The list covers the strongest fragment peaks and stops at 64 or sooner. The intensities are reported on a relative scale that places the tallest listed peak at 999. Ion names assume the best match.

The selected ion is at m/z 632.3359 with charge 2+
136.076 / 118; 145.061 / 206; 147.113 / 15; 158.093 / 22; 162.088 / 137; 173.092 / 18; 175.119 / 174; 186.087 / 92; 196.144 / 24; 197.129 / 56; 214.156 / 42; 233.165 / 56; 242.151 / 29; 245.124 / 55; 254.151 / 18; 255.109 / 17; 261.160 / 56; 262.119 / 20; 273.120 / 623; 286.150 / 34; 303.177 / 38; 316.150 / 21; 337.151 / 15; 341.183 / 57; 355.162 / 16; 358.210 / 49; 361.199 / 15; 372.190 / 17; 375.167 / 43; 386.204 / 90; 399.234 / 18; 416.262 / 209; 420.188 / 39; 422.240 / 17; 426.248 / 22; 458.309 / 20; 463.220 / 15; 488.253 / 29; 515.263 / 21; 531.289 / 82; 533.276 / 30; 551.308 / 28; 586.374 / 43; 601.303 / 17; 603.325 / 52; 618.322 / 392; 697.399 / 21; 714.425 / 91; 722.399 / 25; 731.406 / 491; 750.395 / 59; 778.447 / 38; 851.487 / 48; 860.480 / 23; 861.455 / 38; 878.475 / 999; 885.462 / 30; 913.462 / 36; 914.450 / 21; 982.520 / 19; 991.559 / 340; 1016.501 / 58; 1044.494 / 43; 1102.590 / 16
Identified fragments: {"y1+ +R": 175.119, "y2+ +Q": 303.177, "y3+ +L": 416.262, "y4+ +D": 531.289, "y5+ +S": 618.322, "y6+ +L": 731.406, "y7+ +F": 878.475, "y8+ +I": 991.559, "b2+ +SG": 145.061, "b3+ +Q": 273.120, "b4+ +I": 386.204, "b5+ +F": 533.276, "y1-NH3+": 158.093, "y2-NH3+": 286.150, "y3-NH3+": 399.234, "y7-NH3+": 861.455, "y9-NH3+": 1102.590, "y9-H2O++": 551.308, "b3-H2O+": 255.109, "b5-H2O+": 515.263, "a3+": 245.124, "a4+": 358.210, "int. GQ": 186.087, "int. QI-CO": 214.156, "int. IF-CO": 233.165, "int. QI": 242.151, "int. IF": 261.160, "int. LSD": 316.150, "int. FLSD": 463.220}
Candidate peptides:
1) SGQIFLSDLQR (0.99)
Formula: C55H90N16O18
Calculated mass: 1262.6619 Da
Share of listed intensity explained: 76%
Bond coverage: 9 of 10
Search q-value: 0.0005
Neutral mass: 1262.657 Da

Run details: Sample origin: Bombyx mori. The sample: material: whole animal; time: egg, freshly laid (white); stage: egg. Peptides were generated by digestion with trypsin. MS2 spectra: HCD, acquired on Orbitrap Exploris 480.